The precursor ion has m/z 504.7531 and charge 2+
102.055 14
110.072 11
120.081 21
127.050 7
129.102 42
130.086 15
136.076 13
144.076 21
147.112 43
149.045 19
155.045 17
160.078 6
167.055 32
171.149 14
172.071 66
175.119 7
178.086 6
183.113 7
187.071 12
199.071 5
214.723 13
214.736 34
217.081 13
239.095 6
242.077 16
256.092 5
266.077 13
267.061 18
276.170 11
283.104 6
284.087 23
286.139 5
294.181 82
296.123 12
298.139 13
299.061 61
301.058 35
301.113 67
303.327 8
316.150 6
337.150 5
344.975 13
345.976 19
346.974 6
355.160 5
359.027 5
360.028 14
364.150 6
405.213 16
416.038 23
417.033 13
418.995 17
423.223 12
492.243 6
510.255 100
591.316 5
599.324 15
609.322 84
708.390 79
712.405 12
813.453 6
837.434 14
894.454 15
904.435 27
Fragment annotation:
  147.11 y1
  294.18 y2
  423.22 y3
  510.26 y4
  609.32 y5
  708.39 y6
  837.43 y7
  894.45 y8
  172.07 b2
  301.11 b3
  129.10 y1-18
  130.09 y1-17
  276.17 y2-18
  405.21 y3-18
  492.24 y4-18
  591.32 y5-18
  155.05 b2-17
  283.10 b3-18
  284.09 b3-17
  144.08 a2
  187.07 internal-GE
  199.07 internal-SE-18
  217.08 internal-SE
  286.14 internal-GEV
  298.14 internal-VSE-18
  316.15 internal-VSE
  364.15 internal-SEF
  102.06 Imm-E
  120.08 Imm-F
ID: NGEVVSEFK
Conf.: 99%
PTMs: none; Formula: C44H69N11O16; Monoisotopic mass: 1007.4924 Da; Mass error: -0.7 ppm; Matched intensity: 61%; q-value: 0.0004; From protein: Aconitate hydratase B (acnB, B9L6J0)

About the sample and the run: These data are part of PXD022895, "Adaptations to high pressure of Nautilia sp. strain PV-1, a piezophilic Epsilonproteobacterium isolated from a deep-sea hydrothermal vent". The material is from Nautilia sp. PV-1. The study examines how hydrostatic pressure affects protein expression in a piezophilic, thermophilic, chemolithoautotrophic deep-sea vent bacterium. Cells were grown in a high-pressure continuous culture at high pressure (20 MPa) and low pressure, and in low-pressure batch culture, and compared by label-free spectral-counting proteomics with two biological and two technical replicates. Digestion: trypsin. Measured on Q Exactive HF.